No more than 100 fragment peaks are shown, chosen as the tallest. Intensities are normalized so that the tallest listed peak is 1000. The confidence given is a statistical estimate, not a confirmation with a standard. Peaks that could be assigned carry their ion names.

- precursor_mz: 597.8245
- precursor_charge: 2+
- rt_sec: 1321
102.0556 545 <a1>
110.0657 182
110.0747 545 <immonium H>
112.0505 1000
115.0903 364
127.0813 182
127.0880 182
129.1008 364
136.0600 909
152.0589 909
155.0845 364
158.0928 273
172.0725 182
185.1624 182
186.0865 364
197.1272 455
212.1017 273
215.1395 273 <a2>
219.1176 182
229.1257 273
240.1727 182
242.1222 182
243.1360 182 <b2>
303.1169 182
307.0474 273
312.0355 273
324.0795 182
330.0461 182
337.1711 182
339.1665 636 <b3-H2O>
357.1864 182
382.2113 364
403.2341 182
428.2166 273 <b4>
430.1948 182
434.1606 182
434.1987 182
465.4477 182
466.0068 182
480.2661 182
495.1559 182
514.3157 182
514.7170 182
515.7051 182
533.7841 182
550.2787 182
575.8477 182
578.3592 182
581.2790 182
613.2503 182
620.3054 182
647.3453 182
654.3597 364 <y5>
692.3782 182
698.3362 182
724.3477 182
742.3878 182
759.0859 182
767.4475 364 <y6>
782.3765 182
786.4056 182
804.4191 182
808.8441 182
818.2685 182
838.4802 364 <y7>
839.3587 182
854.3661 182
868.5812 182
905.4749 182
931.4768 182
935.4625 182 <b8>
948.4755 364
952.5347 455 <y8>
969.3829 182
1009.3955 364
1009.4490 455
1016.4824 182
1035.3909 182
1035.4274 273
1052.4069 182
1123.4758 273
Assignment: EINALEQHIK
P(correct): 95%
Mods: none; Molecular formula: C52H87N15O17; Mass error: -5.0 ppm; Explained intensity: 19%; Bonds covered: 5 of 9; Stretches of unproven order: E1-I2, E6-H8, I9-K10

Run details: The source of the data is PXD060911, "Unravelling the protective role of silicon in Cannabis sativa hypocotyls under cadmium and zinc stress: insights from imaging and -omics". Derived from Cannabis sativa. Conditions of this sample: material: hypocotyl; treatment: control. The peptides result from digestion with trypsin. The peptide ions were fragmented by CID; the mass spectrometer was TripleTOF 6600.